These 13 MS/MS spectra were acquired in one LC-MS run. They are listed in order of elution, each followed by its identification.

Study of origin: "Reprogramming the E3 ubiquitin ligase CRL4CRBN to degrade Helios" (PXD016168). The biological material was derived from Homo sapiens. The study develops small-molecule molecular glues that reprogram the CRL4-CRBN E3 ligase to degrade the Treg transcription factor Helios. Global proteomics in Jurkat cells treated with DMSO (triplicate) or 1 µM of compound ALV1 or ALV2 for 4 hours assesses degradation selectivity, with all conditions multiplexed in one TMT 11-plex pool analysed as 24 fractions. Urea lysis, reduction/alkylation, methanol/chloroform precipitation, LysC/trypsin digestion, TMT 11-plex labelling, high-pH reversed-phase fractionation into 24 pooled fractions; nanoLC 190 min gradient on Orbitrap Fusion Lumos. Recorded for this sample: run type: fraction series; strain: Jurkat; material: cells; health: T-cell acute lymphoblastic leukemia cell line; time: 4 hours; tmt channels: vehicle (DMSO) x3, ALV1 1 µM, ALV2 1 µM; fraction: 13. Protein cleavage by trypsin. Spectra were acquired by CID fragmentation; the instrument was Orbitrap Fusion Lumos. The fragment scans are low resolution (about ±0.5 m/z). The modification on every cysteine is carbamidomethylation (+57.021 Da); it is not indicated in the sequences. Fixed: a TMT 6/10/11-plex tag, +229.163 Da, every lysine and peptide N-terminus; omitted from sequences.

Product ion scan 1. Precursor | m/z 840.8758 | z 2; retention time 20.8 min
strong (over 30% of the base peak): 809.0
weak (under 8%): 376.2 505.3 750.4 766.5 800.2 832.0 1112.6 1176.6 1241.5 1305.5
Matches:
  CDM(ox)CSNYEK (prob. 90%)
Modified residues: oxidation on M3
Labelled peaks:
y1: 376.2
b8: 1305.5

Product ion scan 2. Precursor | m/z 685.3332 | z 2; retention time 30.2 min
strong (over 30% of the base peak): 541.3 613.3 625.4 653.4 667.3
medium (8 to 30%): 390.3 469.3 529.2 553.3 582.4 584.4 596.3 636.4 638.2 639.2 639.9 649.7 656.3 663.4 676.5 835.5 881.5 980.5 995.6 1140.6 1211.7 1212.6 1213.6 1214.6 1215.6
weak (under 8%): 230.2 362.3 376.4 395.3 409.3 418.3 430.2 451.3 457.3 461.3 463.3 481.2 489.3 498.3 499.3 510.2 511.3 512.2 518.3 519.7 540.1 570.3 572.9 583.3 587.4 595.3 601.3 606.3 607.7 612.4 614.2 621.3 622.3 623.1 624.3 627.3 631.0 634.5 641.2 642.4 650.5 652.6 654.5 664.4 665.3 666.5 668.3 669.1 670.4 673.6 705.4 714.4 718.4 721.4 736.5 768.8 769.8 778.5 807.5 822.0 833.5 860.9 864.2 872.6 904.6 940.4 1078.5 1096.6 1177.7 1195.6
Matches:
  CVCSVCTVR (prob. 99%)
Modified residues: only the fixed ones
Labelled peaks:
p-18^2+: 676.5
y7: 881.5
b5: 835.5
y8: 980.5
b1: 390.3
b6: 995.6
b7: 1096.6
b8: 1195.6
b2: 489.3
b4: 736.5
b8-18: 1177.7
y6: 721.4
a1: 362.3
a2: 461.3
y5: 634.5
b7-18: 1078.5
b4-18: 718.4
a3: 621.3
y4-17: 518.3
a5: 807.5

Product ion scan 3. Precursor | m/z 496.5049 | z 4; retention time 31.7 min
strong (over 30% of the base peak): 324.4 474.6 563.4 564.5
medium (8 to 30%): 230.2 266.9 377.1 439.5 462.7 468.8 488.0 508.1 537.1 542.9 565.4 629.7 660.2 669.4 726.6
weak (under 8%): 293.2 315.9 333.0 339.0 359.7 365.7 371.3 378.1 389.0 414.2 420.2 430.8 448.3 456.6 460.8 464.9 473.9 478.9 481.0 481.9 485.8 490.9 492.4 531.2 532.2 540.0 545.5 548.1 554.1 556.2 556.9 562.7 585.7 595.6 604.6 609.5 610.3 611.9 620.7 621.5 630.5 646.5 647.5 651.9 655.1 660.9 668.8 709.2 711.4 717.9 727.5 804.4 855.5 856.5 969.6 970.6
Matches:
  FADYENHTEDRK (prob. 99%)
Modified residues: only the fixed ones
Labelled peaks:
y9^3+: 474.6
b3: 563.4
y3^2+: 324.4
y5^2+: 439.5
y7^3+ or b1: 377.1
y2^2+: 266.9
y6^2+: 508.1
b10^2+ or b4: 726.6
b9-18^2+ or b9-17^2+: 660.2
y8^2+: 629.7
b5: 855.5
b9^2+: 668.8
b8^2+: 604.6
b2: 448.3
b6: 969.6
b6 isotope: 970.6

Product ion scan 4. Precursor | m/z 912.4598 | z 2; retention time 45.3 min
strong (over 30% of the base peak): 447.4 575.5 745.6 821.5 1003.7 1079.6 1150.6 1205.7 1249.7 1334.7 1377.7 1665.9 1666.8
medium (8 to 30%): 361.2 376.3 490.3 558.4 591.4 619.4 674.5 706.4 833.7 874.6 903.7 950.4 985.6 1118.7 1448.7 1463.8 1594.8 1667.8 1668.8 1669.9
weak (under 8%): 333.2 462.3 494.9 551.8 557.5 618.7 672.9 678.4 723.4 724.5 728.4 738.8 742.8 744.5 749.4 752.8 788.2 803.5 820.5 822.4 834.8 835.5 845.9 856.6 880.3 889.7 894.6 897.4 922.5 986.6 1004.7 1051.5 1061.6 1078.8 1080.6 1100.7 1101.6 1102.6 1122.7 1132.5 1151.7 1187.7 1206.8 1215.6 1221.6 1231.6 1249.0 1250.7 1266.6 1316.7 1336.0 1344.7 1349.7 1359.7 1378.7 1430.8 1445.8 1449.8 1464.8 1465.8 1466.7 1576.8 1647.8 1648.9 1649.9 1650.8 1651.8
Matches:
  MEESDEEAVQAK (prob. 99%)
Modified residues: only the fixed ones
Labelled peaks:
b5: 821.5
y7: 1003.7
b9: 1249.7
b8: 1150.6
y3: 575.5
b7: 1079.6
b10: 1377.7
y9: 1205.7
y5: 745.6
y2: 447.4
y10: 1334.7
b3: 619.4
p-18^2+: 903.7
b6: 950.4
y11: 1463.8
b11: 1448.7
y4: 674.5
y1: 376.3
y6: 874.6
b2: 490.3
y8: 1118.7
b4: 706.4
a3: 591.4
b1: 361.2
y3-17: 558.4
y7-18: 985.6
y3-18: 557.5
y10-18: 1316.7
a2: 462.3
a9: 1221.6
y11-18: 1445.8
a4: 678.4
a1: 333.2
y8-17: 1101.6
y7 isotope: 1004.7
b5 isotope: 822.4
b9 isotope: 1250.7
y8-18: 1100.7
b7 isotope: 1080.6
b5-18: 803.5
y9-18: 1187.7
a6: 922.5
y6-18: 856.6
a10: 1349.7
b10 isotope: 1378.7
a8: 1122.7
b11 isotope: 1449.8
b9-18: 1231.6
y9 isotope: 1206.8
y11 isotope: 1464.8
y8-17 isotope: 1102.6
b8 isotope: 1151.7
b8-18: 1132.5
b10-18: 1359.7
b11-18: 1430.8

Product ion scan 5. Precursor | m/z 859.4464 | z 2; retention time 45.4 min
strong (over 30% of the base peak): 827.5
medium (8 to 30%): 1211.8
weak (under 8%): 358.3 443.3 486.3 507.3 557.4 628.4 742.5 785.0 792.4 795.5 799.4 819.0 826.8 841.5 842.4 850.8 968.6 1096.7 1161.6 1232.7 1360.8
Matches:
  QQAANLLQDM(ox)GQR (prob. 90%)
Modified residues: oxidation on M10
Labelled peaks:
a6: 827.5
b9: 1211.8
y4: 507.3
b7: 968.6
b8: 1096.7
b5: 742.5
b1: 358.3
b4: 628.4
b3: 557.4

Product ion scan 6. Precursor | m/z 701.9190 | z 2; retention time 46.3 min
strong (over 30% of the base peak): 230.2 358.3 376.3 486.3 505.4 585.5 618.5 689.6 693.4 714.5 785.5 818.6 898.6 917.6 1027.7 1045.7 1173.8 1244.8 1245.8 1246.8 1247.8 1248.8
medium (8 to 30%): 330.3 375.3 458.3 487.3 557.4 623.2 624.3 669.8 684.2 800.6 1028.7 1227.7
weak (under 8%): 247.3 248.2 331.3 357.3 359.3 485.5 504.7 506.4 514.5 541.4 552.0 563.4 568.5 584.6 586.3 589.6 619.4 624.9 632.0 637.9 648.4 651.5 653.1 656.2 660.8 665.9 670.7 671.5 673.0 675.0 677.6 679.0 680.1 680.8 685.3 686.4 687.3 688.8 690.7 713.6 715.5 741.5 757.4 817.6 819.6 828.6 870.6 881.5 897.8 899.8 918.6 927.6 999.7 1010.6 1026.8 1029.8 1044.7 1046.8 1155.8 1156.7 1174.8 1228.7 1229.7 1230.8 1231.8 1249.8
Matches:
  QQVEAIEK (prob. 99%)
Modified residues: only the fixed ones
Labelled peaks:
b7: 1027.7
y5: 818.6
p-18^2+: 693.4
y7: 1045.7
b2: 486.3
y4: 689.6
y1: 376.3
b3: 585.5
y6: 917.6
b4: 714.5
y2: 505.4
b6: 898.6
b5: 785.5
b1: 358.3
y3: 618.5
a3: 557.4
a1: 330.3
y5-18: 800.6
a2: 458.3
b2 isotope: 487.3
a6: 870.6
y5 isotope: 819.6
y4-18: 671.5
y4 isotope: 690.7
y7 isotope: 1046.8
b6 isotope: 899.8
b3 isotope: 586.3
b7-17: 1010.6
y6 isotope: 918.6
a7: 999.7
y2 isotope: 506.4
b4 isotope: 715.5
y3 isotope: 619.4

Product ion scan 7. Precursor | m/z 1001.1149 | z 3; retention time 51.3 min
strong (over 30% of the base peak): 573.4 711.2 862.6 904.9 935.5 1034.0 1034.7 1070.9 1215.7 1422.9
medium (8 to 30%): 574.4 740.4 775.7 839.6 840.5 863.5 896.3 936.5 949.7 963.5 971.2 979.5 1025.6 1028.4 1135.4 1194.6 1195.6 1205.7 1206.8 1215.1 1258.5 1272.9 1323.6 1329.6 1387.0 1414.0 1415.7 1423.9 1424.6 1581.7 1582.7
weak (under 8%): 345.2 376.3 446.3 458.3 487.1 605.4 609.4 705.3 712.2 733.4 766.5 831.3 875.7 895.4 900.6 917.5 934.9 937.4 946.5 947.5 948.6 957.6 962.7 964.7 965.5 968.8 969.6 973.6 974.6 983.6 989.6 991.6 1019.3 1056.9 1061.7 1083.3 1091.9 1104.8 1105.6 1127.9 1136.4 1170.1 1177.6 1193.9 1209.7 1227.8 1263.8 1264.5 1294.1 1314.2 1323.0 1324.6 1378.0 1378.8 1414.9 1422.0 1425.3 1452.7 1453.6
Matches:
  DLDCSDGSDEEECRIEPCTQK (prob. 99%)
Modified residues: only the fixed ones
Labelled peaks:
y12^2+: 904.9
b6: 935.5
y5: 862.6
b16^2+: 1070.9
b3: 573.4
y9^2+: 711.2
y15^2+: 1034.0
b9: 1194.6
b6 isotope: 936.5
y5 isotope: 863.5
b9 isotope: 1195.6
y10^2+: 775.7
b14^2+: 949.7
y19^2+: 1272.9
y18^2+: 1215.1
b3 isotope: 574.4
b12: 1581.7
b10: 1323.6
b12 isotope: 1582.7
y17^2+: 1135.4
y6-18: 973.6
b1: 345.2
b11: 1452.7
b10 isotope: 1324.6
y7: 1104.8
y6: 991.6
y1: 376.3
b11 isotope: 1453.6
b4: 733.4
y6-18 isotope: 974.6
b2: 458.3
y3: 605.4
b6-18: 917.5
y7 isotope: 1105.6

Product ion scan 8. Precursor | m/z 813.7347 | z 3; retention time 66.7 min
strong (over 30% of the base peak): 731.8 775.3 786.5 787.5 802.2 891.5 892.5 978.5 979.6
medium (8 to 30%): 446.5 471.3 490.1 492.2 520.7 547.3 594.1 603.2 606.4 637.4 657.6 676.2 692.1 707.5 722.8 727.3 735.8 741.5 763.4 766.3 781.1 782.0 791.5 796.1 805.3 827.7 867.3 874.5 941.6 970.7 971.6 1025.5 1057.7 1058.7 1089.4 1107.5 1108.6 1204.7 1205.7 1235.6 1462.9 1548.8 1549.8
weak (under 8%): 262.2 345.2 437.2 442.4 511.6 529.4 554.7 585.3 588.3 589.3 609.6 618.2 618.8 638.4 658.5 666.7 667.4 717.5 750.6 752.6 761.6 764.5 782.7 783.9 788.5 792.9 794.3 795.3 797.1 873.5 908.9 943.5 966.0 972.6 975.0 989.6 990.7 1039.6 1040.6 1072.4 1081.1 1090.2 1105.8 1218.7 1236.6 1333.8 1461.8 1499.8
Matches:
  VLSQEPSSFQESPSTNTESR (prob. 99%)
Modified residues: only the fixed ones
Labelled peaks:
b11^2+: 731.8
y8: 891.5
b5: 786.5
b12^2+: 775.3
y8 isotope: 892.5
y9: 978.5
b5 isotope: 787.5
y9 isotope: 979.6
b9: 1204.7
y15^2+: 827.7
y8^2+: 446.5
y10: 1107.5
b4: 657.6
y12^2+: 692.1
y9^2+: 490.1
b7: 970.7
y11: 1235.6
b8: 1057.7
y4: 492.2
y6: 707.5
y8-17: 874.5
b7 isotope: 971.6
b12: 1548.8
y5: 606.4
b18^2+ or y10-18: 1089.4
b14^2+: 867.3
b11: 1461.8
b3: 529.4
b2: 442.4
y11 isotope: 1236.6
b8-18: 1039.6
b4 isotope: 658.5
y5-17: 589.3
y2: 262.2
y5-18: 588.3
y8-18: 873.5

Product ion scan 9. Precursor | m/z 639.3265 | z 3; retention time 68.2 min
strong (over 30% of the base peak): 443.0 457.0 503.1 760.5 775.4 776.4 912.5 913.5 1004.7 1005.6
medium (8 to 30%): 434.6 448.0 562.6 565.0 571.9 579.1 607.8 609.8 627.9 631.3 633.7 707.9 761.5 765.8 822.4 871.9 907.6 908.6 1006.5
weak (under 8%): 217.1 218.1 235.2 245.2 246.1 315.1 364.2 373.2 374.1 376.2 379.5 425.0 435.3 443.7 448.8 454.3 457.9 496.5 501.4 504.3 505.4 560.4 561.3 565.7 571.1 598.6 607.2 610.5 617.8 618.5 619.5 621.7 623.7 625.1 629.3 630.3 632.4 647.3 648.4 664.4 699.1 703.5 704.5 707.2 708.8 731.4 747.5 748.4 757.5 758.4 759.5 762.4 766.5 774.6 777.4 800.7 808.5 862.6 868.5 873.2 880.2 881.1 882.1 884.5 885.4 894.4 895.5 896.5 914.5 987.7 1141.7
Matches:
  SGEGSQHPFGAMNIVR (prob. 99%)
Modified residues: only the fixed ones
Labelled peaks:
y9^2+: 503.1
b6: 775.4
y9: 1004.7
b7^2+: 457.0
b6 isotope: 776.4
b7: 912.5
y7: 760.5
y7 isotope: 761.5
y8: 907.6
b9^2+: 579.1
p-18^3+: 633.7
b13^2+: 765.8
b6-18: 757.5
b8^2+: 505.4
b5: 647.3
a6: 747.5
y6: 703.5
a7: 884.5
b4: 560.4
y4: 501.4
b5 isotope: 648.4
y8^2+: 454.3
y10: 1141.7

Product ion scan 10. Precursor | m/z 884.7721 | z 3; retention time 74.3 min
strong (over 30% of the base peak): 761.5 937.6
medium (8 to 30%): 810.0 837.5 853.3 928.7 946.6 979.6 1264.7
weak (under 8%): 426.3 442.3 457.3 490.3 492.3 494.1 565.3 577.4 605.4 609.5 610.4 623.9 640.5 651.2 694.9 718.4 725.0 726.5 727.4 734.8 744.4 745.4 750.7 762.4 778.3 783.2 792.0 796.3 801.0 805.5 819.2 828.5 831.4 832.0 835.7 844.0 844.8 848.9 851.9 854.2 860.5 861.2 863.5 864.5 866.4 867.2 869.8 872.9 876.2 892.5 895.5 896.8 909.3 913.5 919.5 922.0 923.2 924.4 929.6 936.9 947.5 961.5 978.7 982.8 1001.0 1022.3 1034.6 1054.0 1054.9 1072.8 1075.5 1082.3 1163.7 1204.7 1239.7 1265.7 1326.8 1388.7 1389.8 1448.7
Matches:
  QVSSSSSSPSTPSGLSSVPSSPMSR (prob. 99%)
Modified residues: only the fixed ones
Labelled peaks:
y7: 761.5
b18-18^2+: 937.6
b8: 979.6
b18^2+: 946.6
b11: 1264.7
b16^2+: 853.3
b15^2+: 810.0
y17^2+: 837.5
y7 isotope: 762.4
y10: 1034.6
y8: 860.5
y4: 490.3
y14: 1388.7
y14^2+: 694.9
b21^2+: 1082.3
b7: 892.5
y15^2+: 745.4
y12: 1204.7
b10: 1163.7
y5: 577.4
b6: 805.5
y14 isotope: 1389.8
b11 isotope: 1265.7

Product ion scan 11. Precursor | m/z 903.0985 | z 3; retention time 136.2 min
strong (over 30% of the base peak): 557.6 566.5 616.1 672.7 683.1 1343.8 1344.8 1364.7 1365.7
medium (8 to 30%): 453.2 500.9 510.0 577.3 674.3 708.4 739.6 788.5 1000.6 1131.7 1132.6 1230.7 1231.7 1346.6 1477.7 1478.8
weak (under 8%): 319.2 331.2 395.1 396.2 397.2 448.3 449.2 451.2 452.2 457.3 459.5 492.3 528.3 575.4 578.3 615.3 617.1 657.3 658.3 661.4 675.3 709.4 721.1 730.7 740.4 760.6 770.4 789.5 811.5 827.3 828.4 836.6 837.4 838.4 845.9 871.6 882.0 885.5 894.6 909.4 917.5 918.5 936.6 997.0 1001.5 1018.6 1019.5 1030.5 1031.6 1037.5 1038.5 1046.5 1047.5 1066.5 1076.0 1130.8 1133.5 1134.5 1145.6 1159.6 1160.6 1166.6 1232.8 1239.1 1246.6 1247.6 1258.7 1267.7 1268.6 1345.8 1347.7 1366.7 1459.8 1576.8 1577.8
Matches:
  SEEVNETLVIPTEEAEMEESGR (prob. 99%)
Modified residues: only the fixed ones
Labelled peaks:
b9^2+: 616.1
y12: 1364.7
y12 isotope: 1365.7
y12^2+: 683.1
b10^2+: 672.7
b10: 1343.8
b10 isotope: 1344.8
b8^2+: 566.5
b9: 1230.7
b9 isotope: 1231.7
y13^2+: 739.6
b7^2+: 510.0
b8: 1131.7
b7-18 or b16^2+: 1000.6
y13: 1477.7
y6: 708.4
y5: 577.3
b5: 788.5
y12-18: 1346.6
b8 isotope: 1132.6
y7: 837.4
b6: 917.5
y4: 448.3
b7: 1018.6
y9: 1037.5
b5 isotope: 789.5
y3: 319.2
b6 isotope: 918.5
y9 isotope: 1038.5
b3: 575.4
y6 isotope: 709.4
b11^2+: 721.1
y7 isotope: 838.4
y14 isotope: 1577.8
y5 isotope: 578.3
y14: 1576.8
y10: 1166.6
y4 isotope: 449.2

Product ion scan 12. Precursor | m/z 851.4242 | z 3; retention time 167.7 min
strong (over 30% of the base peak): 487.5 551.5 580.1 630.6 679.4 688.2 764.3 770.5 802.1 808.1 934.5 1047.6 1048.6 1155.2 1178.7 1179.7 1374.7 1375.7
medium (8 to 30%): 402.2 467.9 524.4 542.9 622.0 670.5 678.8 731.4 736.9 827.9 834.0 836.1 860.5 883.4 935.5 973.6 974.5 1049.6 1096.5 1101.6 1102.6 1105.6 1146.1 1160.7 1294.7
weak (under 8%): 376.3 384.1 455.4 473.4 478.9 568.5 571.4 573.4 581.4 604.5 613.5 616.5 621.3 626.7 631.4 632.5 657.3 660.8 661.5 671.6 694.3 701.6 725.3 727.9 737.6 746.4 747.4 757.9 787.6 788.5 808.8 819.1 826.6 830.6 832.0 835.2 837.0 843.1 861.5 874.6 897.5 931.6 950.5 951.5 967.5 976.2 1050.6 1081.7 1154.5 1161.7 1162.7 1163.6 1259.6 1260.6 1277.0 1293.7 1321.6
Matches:
  QGSEDNLQGTDPPPVGEEEVLL (prob. 90%)
Modified residues: only the fixed ones
Labelled peaks:
b11^2+: 688.2
y11: 1178.7
b8^2+: 551.5
b11 isotope: 1375.7
b11: 1374.7
b7: 973.6
y6: 731.4
b7 isotope: 974.5
b11-18^2+: 678.8
b6: 860.5
b8: 1101.6
b8 isotope: 1102.6
b6 isotope: 861.5
y12: 1293.7
b10: 1259.6
b10 isotope: 1260.6
b5: 746.4
y7: 788.5
y4-18: 455.4
y10: 1081.7
y4: 473.4
b4-18: 613.5

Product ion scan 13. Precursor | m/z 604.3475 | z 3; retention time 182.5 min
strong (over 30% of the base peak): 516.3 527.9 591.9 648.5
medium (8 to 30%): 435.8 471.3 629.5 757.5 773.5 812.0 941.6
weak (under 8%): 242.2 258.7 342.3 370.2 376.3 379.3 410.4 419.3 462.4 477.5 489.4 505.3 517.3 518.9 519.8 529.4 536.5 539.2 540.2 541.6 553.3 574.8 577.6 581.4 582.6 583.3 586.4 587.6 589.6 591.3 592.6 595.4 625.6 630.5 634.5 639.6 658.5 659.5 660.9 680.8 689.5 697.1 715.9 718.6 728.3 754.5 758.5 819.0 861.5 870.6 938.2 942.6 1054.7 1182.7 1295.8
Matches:
  VTVEDPALQIPPFR (prob. 99%)
Modified residues: only the fixed ones
Labelled peaks:
b10^2+: 648.5
y4: 516.3
b8^2+: 527.9
b9^2+: 591.9
y8 or b7: 941.6
y6: 757.5
y5: 629.5
y8^2+ or b7^2+: 471.3
b5: 773.5
y7^2+: 435.8
y4 isotope: 517.3
y9^2+: 519.8
b8: 1054.7
b13^2+: 819.0
b10: 1295.8
b4: 658.5
b9: 1182.7
y4^2+: 258.7
y3: 419.3
b10-18^2+: 639.6
y6 isotope: 758.5
y5 isotope: 630.5